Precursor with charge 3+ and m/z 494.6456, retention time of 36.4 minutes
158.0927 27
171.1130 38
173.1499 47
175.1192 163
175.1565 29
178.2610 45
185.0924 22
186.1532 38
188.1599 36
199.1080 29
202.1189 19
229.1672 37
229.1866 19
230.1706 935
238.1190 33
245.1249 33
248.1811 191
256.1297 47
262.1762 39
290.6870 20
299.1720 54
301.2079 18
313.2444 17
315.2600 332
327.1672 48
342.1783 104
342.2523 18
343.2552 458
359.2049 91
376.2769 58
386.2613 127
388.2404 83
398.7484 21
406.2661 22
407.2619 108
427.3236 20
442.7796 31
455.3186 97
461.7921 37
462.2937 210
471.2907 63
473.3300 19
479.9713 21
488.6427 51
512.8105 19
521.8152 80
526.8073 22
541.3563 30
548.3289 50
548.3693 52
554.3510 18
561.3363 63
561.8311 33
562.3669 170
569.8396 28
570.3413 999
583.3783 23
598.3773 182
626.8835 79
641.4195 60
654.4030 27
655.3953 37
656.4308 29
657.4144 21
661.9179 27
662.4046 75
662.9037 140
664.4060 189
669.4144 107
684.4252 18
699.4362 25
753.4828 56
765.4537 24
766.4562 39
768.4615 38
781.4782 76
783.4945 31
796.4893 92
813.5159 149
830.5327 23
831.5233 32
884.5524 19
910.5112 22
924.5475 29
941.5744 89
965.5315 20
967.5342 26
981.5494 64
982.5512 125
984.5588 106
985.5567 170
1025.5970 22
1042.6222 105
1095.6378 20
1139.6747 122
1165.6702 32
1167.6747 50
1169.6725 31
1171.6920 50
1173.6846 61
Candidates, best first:
1. [+229.1629]-LPTGAPK[+229.1629]PSR (0.99)
PTMs: a TMT 6/10/11-plex tag on the N-terminus and a TMT 6/10/11-plex tag on K7 | Molecular formula: C61[13C]8H118N16[15N]2O17 | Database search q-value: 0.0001 | From protein: Cytoskeleton-associated protein 5 (Ckap5, A0A8C2M2M6) | Observed mass: 1480.915 Da | Stretches of unproven order: P6-K7, P8-S9
Ions assigned:
mz,ion
158.09,y1-NH3
171.11,int(PT-CO)
175.12,y1
185.09,int(PS)
199.11,int(PT)
230.17,cleaved tag
238.12,int(PTG-H2O)
245.12,y2-NH3
256.13,int(PTG)
315.26,a1
327.17,int(PTGA)
342.18,y3-NH3
343.26,b1
359.20,y3
398.75,y5-NH3 2+
407.26,y5 2+
427.32,int(PK[+229.1629]-CO)
442.78,y6 2+
455.32,int(PK[+229.1629])
471.29,y7 2+
488.64,precursor-H2O 3+
512.81,y8-H2O 2+
521.82,y8 2+
541.36,b3
561.34,y9-H2O 2+
561.83,y9-NH3 2+
562.37,b7 2+
570.34,y9 2+
583.38,int(GAPK[+229.1629])
598.38,b4
641.42,a5
654.40,b9 2+
669.41,b5
699.44,y4-NH3
781.48,int(PTGAPK[+229.1629])
796.49,y5-NH3
813.52,y5
884.55,y6
924.55,y7-NH3
941.57,y7
1025.60,y8-NH3
1042.62,y8
1139.67,y9

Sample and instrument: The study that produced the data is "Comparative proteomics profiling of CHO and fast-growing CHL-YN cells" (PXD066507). The analysed material came from Cricetulus griseus. RIPA lysis, DTT/iodoacetamide, SP3 cleanup, on-bead trypsin digestion, TMT10plex labelling, pooling, basic reversed-phase fractionation into 24 fractions; nanoLC C18 90 min gradient, Orbitrap Fusion Lumos, data-dependent top-15 HCD MS2. Conditions of this sample: tmt channels: CHO-K1-IgG cells, CHL-YN-IgG cells, lung tissue (triplicates); fraction: 24. Proteolysis was carried out with trypsin. The peptide ions were fragmented by HCD; the mass spectrometer was Orbitrap Fusion Lumos.